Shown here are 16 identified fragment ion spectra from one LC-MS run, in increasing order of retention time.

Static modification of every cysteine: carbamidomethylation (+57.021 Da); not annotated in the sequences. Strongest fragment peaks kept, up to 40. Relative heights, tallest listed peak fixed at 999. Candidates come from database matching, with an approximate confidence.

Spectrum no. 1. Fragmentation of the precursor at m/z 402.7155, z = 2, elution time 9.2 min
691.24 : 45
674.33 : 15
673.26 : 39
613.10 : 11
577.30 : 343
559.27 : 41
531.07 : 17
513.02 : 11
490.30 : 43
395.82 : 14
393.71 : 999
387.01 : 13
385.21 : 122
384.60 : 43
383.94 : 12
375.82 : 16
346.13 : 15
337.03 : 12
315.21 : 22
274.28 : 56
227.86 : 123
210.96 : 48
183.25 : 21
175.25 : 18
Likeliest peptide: LNSSEVR (almost certain)
What each peak is:
691.24 : 45 (y6)
674.33 : 15 (none)
673.26 : 39 (y6-H2O)
613.10 : 11 (none)
577.30 : 343 (y5)
559.27 : 41 (y5-H2O)
531.07 : 17 (none)
513.02 : 11 (none)
490.30 : 43 (y4)
395.82 : 14 (none)
393.71 : 999 (precursor-H2O 2+)
387.01 : 13 (none)
385.21 : 122 (b4-NH3 or y3-H2O)
384.60 : 43 (none)
383.94 : 12 (none)
375.82 : 16 (none)
346.13 : 15 (none)
337.03 : 12 (none)
315.21 : 22 (b3)
274.28 : 56 (y2)
227.86 : 123 (b2)
210.96 : 48 (b2-NH3)
183.25 : 21 (none)
175.25 : 18 (none)

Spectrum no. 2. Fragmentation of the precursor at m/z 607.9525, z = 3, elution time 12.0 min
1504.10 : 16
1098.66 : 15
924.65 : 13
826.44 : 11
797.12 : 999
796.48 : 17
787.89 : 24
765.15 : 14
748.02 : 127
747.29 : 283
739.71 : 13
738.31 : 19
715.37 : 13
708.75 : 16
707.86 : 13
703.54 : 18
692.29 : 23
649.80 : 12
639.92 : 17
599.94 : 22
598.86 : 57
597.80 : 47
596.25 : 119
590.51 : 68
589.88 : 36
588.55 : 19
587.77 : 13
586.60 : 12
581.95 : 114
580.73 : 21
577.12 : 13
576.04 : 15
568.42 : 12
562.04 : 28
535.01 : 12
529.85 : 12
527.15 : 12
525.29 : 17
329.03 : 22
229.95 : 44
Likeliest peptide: TQVSEDIM[Oxidation]NNNQKER (highly likely)
What each peak is:
1504.10 : 16 (none)
1098.66 : 15 (none)
924.65 : 13 (none)
826.44 : 11 (none)
797.12 : 999 (y13 2+)
796.48 : 17 (none)
787.89 : 24 (y13-H2O 2+)
765.15 : 14 (none)
748.02 : 127 (none)
747.29 : 283 (y12 2+)
739.71 : 13 (none)
738.31 : 19 (none)
715.37 : 13 (none)
708.75 : 16 (none)
707.86 : 13 (none)
703.54 : 18 (none)
692.29 : 23 (none)
649.80 : 12 (none)
639.92 : 17 (none)
599.94 : 22 (none)
598.86 : 57 (none)
597.80 : 47 (none)
596.25 : 119 (none)
590.51 : 68 (none)
589.88 : 36 (none)
588.55 : 19 (none)
587.77 : 13 (none)
586.60 : 12 (none)
581.95 : 114 (y9 2+)
580.73 : 21 (none)
577.12 : 13 (none)
576.04 : 15 (none)
568.42 : 12 (none)
562.04 : 28 (none)
535.01 : 12 (none)
529.85 : 12 (none)
527.15 : 12 (none)
525.29 : 17 (none)
329.03 : 22 (b3)
229.95 : 44 (b2)

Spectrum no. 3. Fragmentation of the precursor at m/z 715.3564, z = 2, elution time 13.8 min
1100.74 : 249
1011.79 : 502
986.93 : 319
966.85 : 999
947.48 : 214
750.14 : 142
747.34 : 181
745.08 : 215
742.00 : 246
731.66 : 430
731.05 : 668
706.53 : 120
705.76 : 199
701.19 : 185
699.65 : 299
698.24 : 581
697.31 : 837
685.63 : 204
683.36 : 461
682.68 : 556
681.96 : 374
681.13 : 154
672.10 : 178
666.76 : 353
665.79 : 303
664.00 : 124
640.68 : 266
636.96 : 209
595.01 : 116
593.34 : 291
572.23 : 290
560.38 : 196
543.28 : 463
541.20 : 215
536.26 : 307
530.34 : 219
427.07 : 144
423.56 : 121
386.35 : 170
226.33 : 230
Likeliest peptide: NTNNPSAPGTSITR (highly likely)
What each peak is:
1100.74 : 249 (y11)
1011.79 : 502 (none)
986.93 : 319 (y10)
966.85 : 999 (none)
947.48 : 214 (none)
750.14 : 142 (none)
747.34 : 181 (none)
745.08 : 215 (none)
742.00 : 246 (none)
731.66 : 430 (y7)
731.05 : 668 (none)
706.53 : 120 (none)
705.76 : 199 (none)
701.19 : 185 (none)
699.65 : 299 (b7)
698.24 : 581 (none)
697.31 : 837 (none)
685.63 : 204 (none)
683.36 : 461 (none)
682.68 : 556 (none)
681.96 : 374 (none)
681.13 : 154 (none)
672.10 : 178 (none)
666.76 : 353 (none)
665.79 : 303 (none)
664.00 : 124 (none)
640.68 : 266 (none)
636.96 : 209 (none)
595.01 : 116 (none)
593.34 : 291 (none)
572.23 : 290 (none)
560.38 : 196 (none)
543.28 : 463 (none)
541.20 : 215 (b5)
536.26 : 307 (none)
530.34 : 219 (none)
427.07 : 144 (none)
423.56 : 121 (none)
386.35 : 170 (none)
226.33 : 230 (none)

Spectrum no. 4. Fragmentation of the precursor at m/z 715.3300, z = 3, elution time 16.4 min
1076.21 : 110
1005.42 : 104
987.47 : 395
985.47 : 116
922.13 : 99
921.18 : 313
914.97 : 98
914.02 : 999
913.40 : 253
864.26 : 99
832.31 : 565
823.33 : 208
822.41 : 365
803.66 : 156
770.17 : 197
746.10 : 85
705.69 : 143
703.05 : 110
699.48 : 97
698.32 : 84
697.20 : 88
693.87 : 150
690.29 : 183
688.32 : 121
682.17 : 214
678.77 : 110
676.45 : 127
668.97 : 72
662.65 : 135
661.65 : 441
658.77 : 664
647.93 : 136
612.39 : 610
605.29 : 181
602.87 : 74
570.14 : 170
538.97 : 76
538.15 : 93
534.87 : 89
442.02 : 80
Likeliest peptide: VAM[Oxidation]YGDRPVAM[Oxidation]VGCSTNQR (almost certain)
What each peak is:
1076.21 : 110 (none)
1005.42 : 104 (b9)
987.47 : 395 (y17 2+)
985.47 : 116 (b18 2+)
922.13 : 99 (y8 M+1)
921.18 : 313 (y8)
914.97 : 98 (none)
914.02 : 999 (y16 2+)
913.40 : 253 (none)
864.26 : 99 (b16 2+)
832.31 : 565 (y15 2+)
823.33 : 208 (y7 M+1)
822.41 : 365 (y7)
803.66 : 156 (y14 2+)
770.17 : 197 (b14 2+)
746.10 : 85 (none)
705.69 : 143 (none)
703.05 : 110 (none)
699.48 : 97 (none)
698.32 : 84 (none)
697.20 : 88 (none)
693.87 : 150 (none)
690.29 : 183 (b13 2+)
688.32 : 121 (none)
682.17 : 214 (none)
678.77 : 110 (none)
676.45 : 127 (none)
668.97 : 72 (none)
662.65 : 135 (none)
661.65 : 441 (b12 2+)
658.77 : 664 (y17 3+)
647.93 : 136 (none)
612.39 : 610 (b11 2+)
605.29 : 181 (y5)
602.87 : 74 (none)
570.14 : 170 (y10 2+)
538.97 : 76 (none)
538.15 : 93 (b5)
534.87 : 89 (y9 2+)
442.02 : 80 (none)

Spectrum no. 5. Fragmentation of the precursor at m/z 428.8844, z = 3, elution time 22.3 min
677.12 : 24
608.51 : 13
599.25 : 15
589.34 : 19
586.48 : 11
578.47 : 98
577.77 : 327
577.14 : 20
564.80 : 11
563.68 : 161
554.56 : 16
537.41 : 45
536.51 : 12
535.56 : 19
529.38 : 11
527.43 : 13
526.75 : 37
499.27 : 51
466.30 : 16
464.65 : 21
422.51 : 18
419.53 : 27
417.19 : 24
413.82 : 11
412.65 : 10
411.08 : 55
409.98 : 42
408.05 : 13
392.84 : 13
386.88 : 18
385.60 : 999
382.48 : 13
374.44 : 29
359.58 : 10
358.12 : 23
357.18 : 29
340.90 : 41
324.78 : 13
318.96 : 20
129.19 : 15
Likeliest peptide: KSAENFANFTR (highly likely)
What each peak is:
677.12 : 24 (none)
608.51 : 13 (none)
599.25 : 15 (none)
589.34 : 19 (none)
586.48 : 11 (none)
578.47 : 98 (y10 2+)
577.77 : 327 (none)
577.14 : 20 (none)
564.80 : 11 (none)
563.68 : 161 (none)
554.56 : 16 (none)
537.41 : 45 (y4)
536.51 : 12 (none)
535.56 : 19 (none)
529.38 : 11 (none)
527.43 : 13 (none)
526.75 : 37 (none)
499.27 : 51 (none)
466.30 : 16 (none)
464.65 : 21 (none)
422.51 : 18 (none)
419.53 : 27 (none)
417.19 : 24 (none)
413.82 : 11 (none)
412.65 : 10 (none)
411.08 : 55 (none)
409.98 : 42 (none)
408.05 : 13 (none)
392.84 : 13 (none)
386.88 : 18 (none)
385.60 : 999 (none)
382.48 : 13 (none)
374.44 : 29 (none)
359.58 : 10 (none)
358.12 : 23 (none)
357.18 : 29 (none)
340.90 : 41 (none)
324.78 : 13 (none)
318.96 : 20 (none)
129.19 : 15 (none)

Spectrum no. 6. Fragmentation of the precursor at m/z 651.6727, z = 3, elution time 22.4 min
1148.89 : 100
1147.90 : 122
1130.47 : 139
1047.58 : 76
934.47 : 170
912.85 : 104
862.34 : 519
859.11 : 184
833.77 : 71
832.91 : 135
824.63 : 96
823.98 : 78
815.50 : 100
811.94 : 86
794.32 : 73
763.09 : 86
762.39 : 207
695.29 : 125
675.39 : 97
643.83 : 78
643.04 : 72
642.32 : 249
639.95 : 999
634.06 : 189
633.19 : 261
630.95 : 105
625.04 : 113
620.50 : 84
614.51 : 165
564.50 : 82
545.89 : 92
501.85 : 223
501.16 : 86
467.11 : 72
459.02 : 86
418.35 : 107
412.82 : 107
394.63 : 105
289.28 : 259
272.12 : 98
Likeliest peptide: QTTVSYRDLTIEKENR (almost certain)
What each peak is:
1148.89 : 100 (none)
1147.90 : 122 (none)
1130.47 : 139 (none)
1047.58 : 76 (b9-NH3)
934.47 : 170 (none)
912.85 : 104 (none)
862.34 : 519 (y14 2+)
859.11 : 184 (none)
833.77 : 71 (none)
832.91 : 135 (b14 2+)
824.63 : 96 (none)
823.98 : 78 (b14-H2O 2+)
815.50 : 100 (none)
811.94 : 86 (y13 2+)
794.32 : 73 (none)
763.09 : 86 (none)
762.39 : 207 (y12 2+)
695.29 : 125 (none)
675.39 : 97 (y5)
643.83 : 78 (none)
643.04 : 72 (none)
642.32 : 249 (none)
639.95 : 999 (b11 2+)
634.06 : 189 (none)
633.19 : 261 (none)
630.95 : 105 (b11-H2O 2+)
625.04 : 113 (none)
620.50 : 84 (none)
614.51 : 165 (none)
564.50 : 82 (none)
545.89 : 92 (none)
501.85 : 223 (y8 2+)
501.16 : 86 (none)
467.11 : 72 (none)
459.02 : 86 (none)
418.35 : 107 (y3)
412.82 : 107 (none)
394.63 : 105 (none)
289.28 : 259 (y2)
272.12 : 98 (none)

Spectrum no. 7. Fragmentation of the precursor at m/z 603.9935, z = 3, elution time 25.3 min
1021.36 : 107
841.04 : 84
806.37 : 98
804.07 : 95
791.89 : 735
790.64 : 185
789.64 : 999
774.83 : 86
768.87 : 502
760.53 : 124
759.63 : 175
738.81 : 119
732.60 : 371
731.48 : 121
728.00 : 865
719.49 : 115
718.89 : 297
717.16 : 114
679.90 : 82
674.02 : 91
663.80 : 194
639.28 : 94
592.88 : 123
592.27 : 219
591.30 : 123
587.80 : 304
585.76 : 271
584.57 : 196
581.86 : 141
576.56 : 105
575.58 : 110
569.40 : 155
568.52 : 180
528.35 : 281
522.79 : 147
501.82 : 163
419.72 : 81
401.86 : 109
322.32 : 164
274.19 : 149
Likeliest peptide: NLKQYFNVGTKNEVR (highly likely)
What each peak is:
1021.36 : 107 (none)
841.04 : 84 (none)
806.37 : 98 (none)
804.07 : 95 (none)
791.89 : 735 (y13 2+)
790.64 : 185 (none)
789.64 : 999 (none)
774.83 : 86 (none)
768.87 : 502 (b13 2+)
760.53 : 124 (none)
759.63 : 175 (none)
738.81 : 119 (none)
732.60 : 371 (none)
731.48 : 121 (none)
728.00 : 865 (y12 2+)
719.49 : 115 (none)
718.89 : 297 (none)
717.16 : 114 (none)
679.90 : 82 (none)
674.02 : 91 (none)
663.80 : 194 (y11 2+)
639.28 : 94 (none)
592.88 : 123 (none)
592.27 : 219 (none)
591.30 : 123 (none)
587.80 : 304 (none)
585.76 : 271 (none)
584.57 : 196 (none)
581.86 : 141 (none)
576.56 : 105 (none)
575.58 : 110 (none)
569.40 : 155 (none)
568.52 : 180 (none)
528.35 : 281 (none)
522.79 : 147 (none)
501.82 : 163 (none)
419.72 : 81 (none)
401.86 : 109 (none)
322.32 : 164 (none)
274.19 : 149 (y2)

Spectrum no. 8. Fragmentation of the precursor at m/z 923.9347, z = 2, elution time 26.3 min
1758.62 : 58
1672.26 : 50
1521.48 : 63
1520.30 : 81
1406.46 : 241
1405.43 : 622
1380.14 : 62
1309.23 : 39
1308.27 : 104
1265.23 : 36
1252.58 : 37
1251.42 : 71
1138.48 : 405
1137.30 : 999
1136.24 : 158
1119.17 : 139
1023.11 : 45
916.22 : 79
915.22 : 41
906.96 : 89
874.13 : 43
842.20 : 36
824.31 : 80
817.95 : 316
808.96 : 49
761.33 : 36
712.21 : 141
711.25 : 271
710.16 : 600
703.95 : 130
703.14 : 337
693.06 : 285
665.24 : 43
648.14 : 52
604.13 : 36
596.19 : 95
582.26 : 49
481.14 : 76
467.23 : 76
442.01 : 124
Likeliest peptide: VLNDPGNPDTIEDYER (almost certain)
What each peak is:
1758.62 : 58 (none)
1672.26 : 50 (none)
1521.48 : 63 (y13 M+1)
1520.30 : 81 (y13)
1406.46 : 241 (y12 M+1)
1405.43 : 622 (y12)
1380.14 : 62 (none)
1309.23 : 39 (y11 M+1)
1308.27 : 104 (y11)
1265.23 : 36 (b12)
1252.58 : 37 (y10 M+1)
1251.42 : 71 (y10)
1138.48 : 405 (y9 M+1)
1137.30 : 999 (y9)
1136.24 : 158 (b11)
1119.17 : 139 (y9-H2O or b11-NH3)
1023.11 : 45 (none)
916.22 : 79 (none)
915.22 : 41 (none)
906.96 : 89 (none)
874.13 : 43 (y15 2+)
842.20 : 36 (none)
824.31 : 80 (y6)
817.95 : 316 (y14 2+)
808.96 : 49 (none)
761.33 : 36 (none)
712.21 : 141 (none)
711.25 : 271 (none)
710.16 : 600 (b7)
703.95 : 130 (none)
703.14 : 337 (y12 2+)
693.06 : 285 (b7-NH3 or y5-H2O)
665.24 : 43 (none)
648.14 : 52 (none)
604.13 : 36 (none)
596.19 : 95 (b6)
582.26 : 49 (y4)
481.14 : 76 (none)
467.23 : 76 (y3)
442.01 : 124 (b4)

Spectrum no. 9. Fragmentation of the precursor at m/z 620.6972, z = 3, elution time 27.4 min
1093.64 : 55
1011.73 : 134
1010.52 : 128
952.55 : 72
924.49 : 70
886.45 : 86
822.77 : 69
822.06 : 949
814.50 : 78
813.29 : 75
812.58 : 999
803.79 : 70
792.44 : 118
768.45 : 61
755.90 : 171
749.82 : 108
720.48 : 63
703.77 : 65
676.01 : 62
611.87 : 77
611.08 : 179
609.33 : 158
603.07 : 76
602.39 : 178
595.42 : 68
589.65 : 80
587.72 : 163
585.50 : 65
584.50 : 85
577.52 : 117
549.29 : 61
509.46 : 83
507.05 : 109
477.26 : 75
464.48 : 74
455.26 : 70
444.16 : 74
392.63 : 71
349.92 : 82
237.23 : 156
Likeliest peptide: VHINIVEIKRPDLDAK (highly likely)
What each peak is:
1093.64 : 55 (none)
1011.73 : 134 (none)
1010.52 : 128 (none)
952.55 : 72 (none)
924.49 : 70 (none)
886.45 : 86 (none)
822.77 : 69 (none)
822.06 : 949 (b14 2+)
814.50 : 78 (y7)
813.29 : 75 (none)
812.58 : 999 (y14 2+)
803.79 : 70 (none)
792.44 : 118 (none)
768.45 : 61 (none)
755.90 : 171 (y13 2+ or b13-H2O 2+)
749.82 : 108 (none)
720.48 : 63 (none)
703.77 : 65 (none)
676.01 : 62 (none)
611.87 : 77 (none)
611.08 : 179 (none)
609.33 : 158 (none)
603.07 : 76 (none)
602.39 : 178 (none)
595.42 : 68 (none)
589.65 : 80 (none)
587.72 : 163 (y15 3+)
585.50 : 65 (none)
584.50 : 85 (none)
577.52 : 117 (b5)
549.29 : 61 (none)
509.46 : 83 (none)
507.05 : 109 (none)
477.26 : 75 (none)
464.48 : 74 (b4)
455.26 : 70 (none)
444.16 : 74 (none)
392.63 : 71 (none)
349.92 : 82 (b9 3+)
237.23 : 156 (b2)

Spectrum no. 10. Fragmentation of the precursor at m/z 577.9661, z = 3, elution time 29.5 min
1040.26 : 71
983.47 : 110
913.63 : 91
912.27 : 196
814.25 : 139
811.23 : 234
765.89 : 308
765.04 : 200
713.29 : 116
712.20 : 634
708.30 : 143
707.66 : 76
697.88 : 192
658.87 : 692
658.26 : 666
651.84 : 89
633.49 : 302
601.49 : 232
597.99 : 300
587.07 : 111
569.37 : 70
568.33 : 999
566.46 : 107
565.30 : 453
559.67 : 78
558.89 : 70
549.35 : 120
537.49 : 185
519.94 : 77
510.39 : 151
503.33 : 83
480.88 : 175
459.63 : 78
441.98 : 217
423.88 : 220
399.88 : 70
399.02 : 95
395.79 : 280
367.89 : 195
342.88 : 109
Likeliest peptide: NSDIEAAIAEQSEKVK (highly likely)
What each peak is:
1040.26 : 71 (none)
983.47 : 110 (none)
913.63 : 91 (none)
912.27 : 196 (none)
814.25 : 139 (b8)
811.23 : 234 (none)
765.89 : 308 (y14 2+)
765.04 : 200 (none)
713.29 : 116 (none)
712.20 : 634 (none)
708.30 : 143 (y13 2+)
707.66 : 76 (none)
697.88 : 192 (none)
658.87 : 692 (none)
658.26 : 666 (none)
651.84 : 89 (y12 2+)
633.49 : 302 (none)
601.49 : 232 (none)
597.99 : 300 (none)
587.07 : 111 (none)
569.37 : 70 (none)
568.33 : 999 (none)
566.46 : 107 (none)
565.30 : 453 (none)
559.67 : 78 (none)
558.89 : 70 (none)
549.35 : 120 (none)
537.49 : 185 (none)
519.94 : 77 (none)
510.39 : 151 (none)
503.33 : 83 (y4)
480.88 : 175 (none)
459.63 : 78 (y8 2+)
441.98 : 217 (none)
423.88 : 220 (none)
399.88 : 70 (none)
399.02 : 95 (none)
395.79 : 280 (none)
367.89 : 195 (none)
342.88 : 109 (none)

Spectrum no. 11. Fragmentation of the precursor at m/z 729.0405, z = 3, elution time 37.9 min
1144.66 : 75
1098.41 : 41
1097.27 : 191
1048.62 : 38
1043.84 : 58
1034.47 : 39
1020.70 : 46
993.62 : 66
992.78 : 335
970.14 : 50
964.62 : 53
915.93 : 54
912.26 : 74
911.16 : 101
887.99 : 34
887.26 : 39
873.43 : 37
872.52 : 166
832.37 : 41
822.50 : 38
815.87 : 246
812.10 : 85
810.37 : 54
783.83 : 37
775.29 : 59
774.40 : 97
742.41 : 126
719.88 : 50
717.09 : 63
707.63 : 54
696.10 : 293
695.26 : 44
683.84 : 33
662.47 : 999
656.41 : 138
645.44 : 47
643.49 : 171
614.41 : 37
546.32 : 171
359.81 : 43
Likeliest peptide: VTGPSLM[Oxidation]GEIFNISAEKGYR (highly likely)
What each peak is:
1144.66 : 75 (none)
1098.41 : 41 (none)
1097.27 : 191 (none)
1048.62 : 38 (none)
1043.84 : 58 (y19 2+)
1034.47 : 39 (none)
1020.70 : 46 (none)
993.62 : 66 (none)
992.78 : 335 (y18 2+)
970.14 : 50 (none)
964.62 : 53 (y17 2+)
915.93 : 54 (none)
912.26 : 74 (none)
911.16 : 101 (none)
887.99 : 34 (none)
887.26 : 39 (none)
873.43 : 37 (none)
872.52 : 166 (y15 2+)
832.37 : 41 (none)
822.50 : 38 (none)
815.87 : 246 (y14 2+)
812.10 : 85 (none)
810.37 : 54 (y7)
783.83 : 37 (none)
775.29 : 59 (none)
774.40 : 97 (none)
742.41 : 126 (y13 2+)
719.88 : 50 (none)
717.09 : 63 (none)
707.63 : 54 (none)
696.10 : 293 (y19 3+)
695.26 : 44 (none)
683.84 : 33 (none)
662.47 : 999 (y18 3+)
656.41 : 138 (y18-H2O 3+)
645.44 : 47 (none)
643.49 : 171 (y17 3+)
614.41 : 37 (none)
546.32 : 171 (none)
359.81 : 43 (none)

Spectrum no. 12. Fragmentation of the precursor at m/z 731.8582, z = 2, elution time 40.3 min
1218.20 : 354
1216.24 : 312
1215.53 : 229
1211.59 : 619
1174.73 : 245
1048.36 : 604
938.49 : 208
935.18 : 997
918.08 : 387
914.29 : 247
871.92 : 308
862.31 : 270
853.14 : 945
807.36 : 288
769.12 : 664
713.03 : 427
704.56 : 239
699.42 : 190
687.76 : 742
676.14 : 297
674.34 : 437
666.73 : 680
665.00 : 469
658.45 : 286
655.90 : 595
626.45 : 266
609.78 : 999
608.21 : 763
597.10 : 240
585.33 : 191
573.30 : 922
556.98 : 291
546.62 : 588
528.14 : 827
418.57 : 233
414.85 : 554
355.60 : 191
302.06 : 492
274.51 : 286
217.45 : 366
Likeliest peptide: MIGIIGAMEEENR (almost certain)
What each peak is:
1218.20 : 354 (y11)
1216.24 : 312 (none)
1215.53 : 229 (none)
1211.59 : 619 (none)
1174.73 : 245 (none)
1048.36 : 604 (y9)
938.49 : 208 (none)
935.18 : 997 (y8)
918.08 : 387 (none)
914.29 : 247 (none)
871.92 : 308 (none)
862.31 : 270 (none)
853.14 : 945 (none)
807.36 : 288 (y6)
769.12 : 664 (none)
713.03 : 427 (none)
704.56 : 239 (none)
699.42 : 190 (none)
687.76 : 742 (none)
676.14 : 297 (y5)
674.34 : 437 (none)
666.73 : 680 (none)
665.00 : 469 (none)
658.45 : 286 (none)
655.90 : 595 (none)
626.45 : 266 (none)
609.78 : 999 (y11 2+)
608.21 : 763 (none)
597.10 : 240 (none)
585.33 : 191 (b6)
573.30 : 922 (none)
556.98 : 291 (none)
546.62 : 588 (none)
528.14 : 827 (b5)
418.57 : 233 (none)
414.85 : 554 (b4)
355.60 : 191 (none)
302.06 : 492 (b3)
274.51 : 286 (none)
217.45 : 366 (none)

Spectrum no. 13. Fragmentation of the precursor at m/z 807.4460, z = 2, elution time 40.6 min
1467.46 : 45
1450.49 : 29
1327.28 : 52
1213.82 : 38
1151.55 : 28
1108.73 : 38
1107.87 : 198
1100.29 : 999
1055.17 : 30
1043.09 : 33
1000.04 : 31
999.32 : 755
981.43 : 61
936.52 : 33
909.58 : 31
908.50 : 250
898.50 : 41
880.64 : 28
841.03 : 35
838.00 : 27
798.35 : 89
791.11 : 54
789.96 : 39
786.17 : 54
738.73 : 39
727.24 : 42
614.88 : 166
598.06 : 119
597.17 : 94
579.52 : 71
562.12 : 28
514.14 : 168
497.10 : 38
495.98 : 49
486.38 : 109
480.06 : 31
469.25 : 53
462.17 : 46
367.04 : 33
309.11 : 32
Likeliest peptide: TGQNITPETLVELAK (almost certain)
What each peak is:
1467.46 : 45 (b14)
1450.49 : 29 (b14-NH3)
1327.28 : 52 (y12)
1213.82 : 38 (none)
1151.55 : 28 (none)
1108.73 : 38 (none)
1107.87 : 198 (none)
1100.29 : 999 (y10)
1055.17 : 30 (b10)
1043.09 : 33 (none)
1000.04 : 31 (none)
999.32 : 755 (y9)
981.43 : 61 (y9-H2O)
936.52 : 33 (none)
909.58 : 31 (none)
908.50 : 250 (none)
898.50 : 41 (none)
880.64 : 28 (none)
841.03 : 35 (b8)
838.00 : 27 (none)
798.35 : 89 (precursor-H2O 2+)
791.11 : 54 (none)
789.96 : 39 (none)
786.17 : 54 (none)
738.73 : 39 (none)
727.24 : 42 (none)
614.88 : 166 (b6)
598.06 : 119 (b6-NH3)
597.17 : 94 (b6-H2O)
579.52 : 71 (none)
562.12 : 28 (none)
514.14 : 168 (b5)
497.10 : 38 (none)
495.98 : 49 (b5-H2O)
486.38 : 109 (none)
480.06 : 31 (none)
469.25 : 53 (none)
462.17 : 46 (none)
367.04 : 33 (none)
309.11 : 32 (none)

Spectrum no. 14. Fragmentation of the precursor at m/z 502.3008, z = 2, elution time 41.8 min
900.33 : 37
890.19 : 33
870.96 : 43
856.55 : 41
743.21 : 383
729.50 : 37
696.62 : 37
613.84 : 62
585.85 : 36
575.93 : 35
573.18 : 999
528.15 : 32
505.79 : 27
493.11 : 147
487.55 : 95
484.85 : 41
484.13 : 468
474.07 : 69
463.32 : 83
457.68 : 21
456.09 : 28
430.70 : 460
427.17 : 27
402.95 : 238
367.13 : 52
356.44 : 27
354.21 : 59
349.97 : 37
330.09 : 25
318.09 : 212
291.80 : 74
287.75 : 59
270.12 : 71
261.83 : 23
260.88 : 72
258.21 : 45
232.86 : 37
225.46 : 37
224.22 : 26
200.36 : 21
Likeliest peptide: LFGLPTSIR (almost certain)
What each peak is:
900.33 : 37 (none)
890.19 : 33 (y8)
870.96 : 43 (none)
856.55 : 41 (none)
743.21 : 383 (y7)
729.50 : 37 (none)
696.62 : 37 (none)
613.84 : 62 (none)
585.85 : 36 (none)
575.93 : 35 (none)
573.18 : 999 (y5)
528.15 : 32 (b5)
505.79 : 27 (none)
493.11 : 147 (precursor-H2O 2+)
487.55 : 95 (none)
484.85 : 41 (none)
484.13 : 468 (none)
474.07 : 69 (none)
463.32 : 83 (none)
457.68 : 21 (none)
456.09 : 28 (none)
430.70 : 460 (none)
427.17 : 27 (none)
402.95 : 238 (a4)
367.13 : 52 (none)
356.44 : 27 (none)
354.21 : 59 (none)
349.97 : 37 (none)
330.09 : 25 (none)
318.09 : 212 (b3)
291.80 : 74 (none)
287.75 : 59 (none)
270.12 : 71 (none)
261.83 : 23 (none)
260.88 : 72 (b2)
258.21 : 45 (none)
232.86 : 37 (a2)
225.46 : 37 (none)
224.22 : 26 (none)
200.36 : 21 (none)

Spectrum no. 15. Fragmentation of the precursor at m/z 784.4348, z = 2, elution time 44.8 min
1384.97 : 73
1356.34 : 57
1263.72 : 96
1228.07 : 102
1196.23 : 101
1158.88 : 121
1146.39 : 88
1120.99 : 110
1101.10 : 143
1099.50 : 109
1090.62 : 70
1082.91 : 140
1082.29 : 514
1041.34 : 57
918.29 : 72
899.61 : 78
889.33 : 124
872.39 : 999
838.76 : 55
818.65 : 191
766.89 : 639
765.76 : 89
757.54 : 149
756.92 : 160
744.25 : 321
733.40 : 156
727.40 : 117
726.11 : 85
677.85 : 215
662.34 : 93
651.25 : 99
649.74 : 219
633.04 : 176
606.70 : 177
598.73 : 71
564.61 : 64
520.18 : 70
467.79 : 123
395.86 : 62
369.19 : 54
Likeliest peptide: EQNNPIPILMLSAK (highly likely)
What each peak is:
1384.97 : 73 (none)
1356.34 : 57 (none)
1263.72 : 96 (b11)
1228.07 : 102 (none)
1196.23 : 101 (none)
1158.88 : 121 (none)
1146.39 : 88 (none)
1120.99 : 110 (none)
1101.10 : 143 (none)
1099.50 : 109 (none)
1090.62 : 70 (none)
1082.91 : 140 (none)
1082.29 : 514 (y10)
1041.34 : 57 (none)
918.29 : 72 (none)
899.61 : 78 (none)
889.33 : 124 (b8-NH3)
872.39 : 999 (y8)
838.76 : 55 (none)
818.65 : 191 (none)
766.89 : 639 (none)
765.76 : 89 (none)
757.54 : 149 (none)
756.92 : 160 (none)
744.25 : 321 (none)
733.40 : 156 (none)
727.40 : 117 (none)
726.11 : 85 (none)
677.85 : 215 (none)
662.34 : 93 (y6)
651.25 : 99 (none)
649.74 : 219 (none)
633.04 : 176 (none)
606.70 : 177 (none)
598.73 : 71 (y11 2+)
564.61 : 64 (none)
520.18 : 70 (none)
467.79 : 123 (none)
395.86 : 62 (none)
369.19 : 54 (none)

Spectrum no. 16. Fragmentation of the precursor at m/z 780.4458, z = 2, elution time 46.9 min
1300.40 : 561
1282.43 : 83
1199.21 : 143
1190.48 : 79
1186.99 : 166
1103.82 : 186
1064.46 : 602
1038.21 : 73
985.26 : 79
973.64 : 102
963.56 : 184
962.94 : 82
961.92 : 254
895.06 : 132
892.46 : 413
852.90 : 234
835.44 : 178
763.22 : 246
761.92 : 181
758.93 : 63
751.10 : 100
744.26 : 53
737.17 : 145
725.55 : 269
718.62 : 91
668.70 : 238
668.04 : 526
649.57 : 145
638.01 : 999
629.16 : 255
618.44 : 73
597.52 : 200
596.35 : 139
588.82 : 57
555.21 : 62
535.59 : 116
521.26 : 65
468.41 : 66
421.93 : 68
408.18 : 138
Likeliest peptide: LGDPLTAGGIEYILK (highly likely)
What each peak is:
1300.40 : 561 (b13)
1282.43 : 83 (none)
1199.21 : 143 (none)
1190.48 : 79 (none)
1186.99 : 166 (none)
1103.82 : 186 (none)
1064.46 : 602 (y10)
1038.21 : 73 (none)
985.26 : 79 (none)
973.64 : 102 (none)
963.56 : 184 (y9)
962.94 : 82 (none)
961.92 : 254 (none)
895.06 : 132 (none)
892.46 : 413 (y8)
852.90 : 234 (none)
835.44 : 178 (y7)
763.22 : 246 (none)
761.92 : 181 (none)
758.93 : 63 (none)
751.10 : 100 (none)
744.26 : 53 (none)
737.17 : 145 (none)
725.55 : 269 (b8)
718.62 : 91 (none)
668.70 : 238 (none)
668.04 : 526 (b7)
649.57 : 145 (none)
638.01 : 999 (y12 2+)
629.16 : 255 (none)
618.44 : 73 (none)
597.52 : 200 (b6)
596.35 : 139 (none)
588.82 : 57 (none)
555.21 : 62 (none)
535.59 : 116 (none)
521.26 : 65 (none)
468.41 : 66 (a5)
421.93 : 68 (none)
408.18 : 138 (none)

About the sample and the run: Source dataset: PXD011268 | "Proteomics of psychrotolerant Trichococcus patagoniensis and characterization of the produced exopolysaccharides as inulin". Material from Trichococcus patagoniensis was analysed. Recorded for this sample: strain: DSM 18806T; material: cells; treatment: growth at 30 °C; extract: French press lysate, in-gel tryptic digest; fraction: gel slice c. Proteins were proteolysed with trypsin. Mass spectrometer: LTQ Orbitrap. Fragmentation method: CID. Expect fragment mass errors of up to 0.5 m/z.